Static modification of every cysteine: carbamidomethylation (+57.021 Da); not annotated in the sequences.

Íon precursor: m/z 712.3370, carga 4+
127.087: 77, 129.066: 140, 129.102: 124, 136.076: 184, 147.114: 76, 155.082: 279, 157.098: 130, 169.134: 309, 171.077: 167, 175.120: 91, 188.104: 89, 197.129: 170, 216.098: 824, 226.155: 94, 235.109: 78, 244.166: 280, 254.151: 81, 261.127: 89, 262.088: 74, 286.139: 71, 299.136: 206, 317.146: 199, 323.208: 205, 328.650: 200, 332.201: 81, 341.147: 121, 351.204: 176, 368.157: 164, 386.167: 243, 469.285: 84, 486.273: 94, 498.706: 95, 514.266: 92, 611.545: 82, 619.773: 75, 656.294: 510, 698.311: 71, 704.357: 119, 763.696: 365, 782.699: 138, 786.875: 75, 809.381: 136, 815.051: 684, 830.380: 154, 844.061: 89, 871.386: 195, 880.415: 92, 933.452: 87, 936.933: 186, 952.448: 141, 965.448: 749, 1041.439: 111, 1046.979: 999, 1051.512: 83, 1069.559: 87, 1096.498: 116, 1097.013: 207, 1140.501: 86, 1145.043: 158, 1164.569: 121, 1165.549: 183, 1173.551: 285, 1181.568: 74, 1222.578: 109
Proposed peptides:
#1 TNTSPGPVYGNVCRPFLDNTPSHCR (confidence 0.99)
Modified residues: only the fixed ones
Molecular formula: C120H184N38O39S2
Calculated mass: 2845.3024 Da
Intensity explained: 65%
Backbone bonds with an ion: 12 of 24
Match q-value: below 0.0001
Observed mass: 2845.319 Da
Residues the ladder does not order: T1-N2, P7-V8, N11-V12, C13-D18, N19-T20, P21-C24
Annotation: int. PG-CO (127.09); imm Y (136.08); int. PG (155.08); int. PV-CO (169.13); y1 (175.12); a2 (188.10); int. PV (197.13); b2 (216.10); int. GPV (254.15); int. TSP (286.14); b3-H2O (299.14); b3 (317.15); y5^2 (328.65); int. PGPV (351.20); b4-H2O (386.17); int. PGPVY (514.27); y5 (656.29); y19^3 (763.70); y20^3 (782.70); y21^3 (815.05); y13^2 (830.38); y22^3 (844.06); y7 (871.39); y15^2 (936.93); y16^2 (965.45); y17^2 (1046.98); y19^2 (1145.04); y20^2 (1173.55)

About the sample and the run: Digestion of the proteins employed trypsin. Dissociation method: HCD.